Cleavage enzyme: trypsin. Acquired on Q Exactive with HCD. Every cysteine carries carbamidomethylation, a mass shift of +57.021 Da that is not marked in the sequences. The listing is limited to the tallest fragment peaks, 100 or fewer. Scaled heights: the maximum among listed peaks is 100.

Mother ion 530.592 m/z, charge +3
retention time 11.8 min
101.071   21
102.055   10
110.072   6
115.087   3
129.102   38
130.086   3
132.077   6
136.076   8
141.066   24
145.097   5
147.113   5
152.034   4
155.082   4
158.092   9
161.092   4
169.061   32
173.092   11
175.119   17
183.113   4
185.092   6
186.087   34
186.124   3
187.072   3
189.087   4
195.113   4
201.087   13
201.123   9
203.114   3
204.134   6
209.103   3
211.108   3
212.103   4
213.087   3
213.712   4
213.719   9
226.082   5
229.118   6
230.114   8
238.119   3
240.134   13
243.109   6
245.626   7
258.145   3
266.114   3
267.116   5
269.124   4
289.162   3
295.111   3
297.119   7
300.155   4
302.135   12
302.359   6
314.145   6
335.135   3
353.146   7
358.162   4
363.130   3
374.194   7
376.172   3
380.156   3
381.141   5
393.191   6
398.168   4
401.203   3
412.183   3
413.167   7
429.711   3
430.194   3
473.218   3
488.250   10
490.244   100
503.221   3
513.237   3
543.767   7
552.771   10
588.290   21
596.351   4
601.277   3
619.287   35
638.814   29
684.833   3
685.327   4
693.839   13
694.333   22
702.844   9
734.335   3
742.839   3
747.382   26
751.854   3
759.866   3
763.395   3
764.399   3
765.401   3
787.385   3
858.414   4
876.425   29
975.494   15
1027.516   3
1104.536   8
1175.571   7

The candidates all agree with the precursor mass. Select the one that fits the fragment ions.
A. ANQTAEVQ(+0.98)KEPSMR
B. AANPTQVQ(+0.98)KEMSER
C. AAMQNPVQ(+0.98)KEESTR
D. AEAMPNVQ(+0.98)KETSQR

A, peptide ANQTAEVQ(+0.98)KEPSMR. Tally of matched b and y ions: 19 for A, 2 for B, 2 for C and 3 for D.

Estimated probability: 99%
Peak annotations:
Imm-Q	101.071
Imm-E	102.055
int. TA-CO	145.097
int. TA-H2O	155.082
a2	158.092
b2-NH3	169.061
int. TA	173.092
y1	175.119
int. PS	185.092
b2	186.087
int. AE	201.087
int. EV-CO	201.123
int. EV-H2O	211.108
int. QT-H2O	212.103
int. EV	229.118
int. QT	230.114
int. NQ	243.109
y4(2+)	245.626
int. Q(+0.98)K	258.145
b3-NH3	297.119
int. AEV	300.155
int. TAE	302.135
b3	314.145
int. EVQ(+0.98)	358.162
y6(2+)	374.194
y3	393.191
b4-NH3	398.168
int. TAEV	401.203
y7-H2O(2+)	429.711
int. QTAE	430.194
y4-NH3	473.218
y8(2+)	488.250
y4	490.244
y9-H2O(2+)	543.767
y9(2+)	552.771
y10(2+)	588.290
y5-H2O	601.277
y5	619.287
y11(2+)	638.814
y12-H2O(2+)	693.839
y12-NH3(2+)	694.333
y12(2+)	702.844
y6	747.382
y13(2+)	759.866
y7-H2O	858.414
y7	876.425
y8	975.494
y9	1104.536
y10	1175.571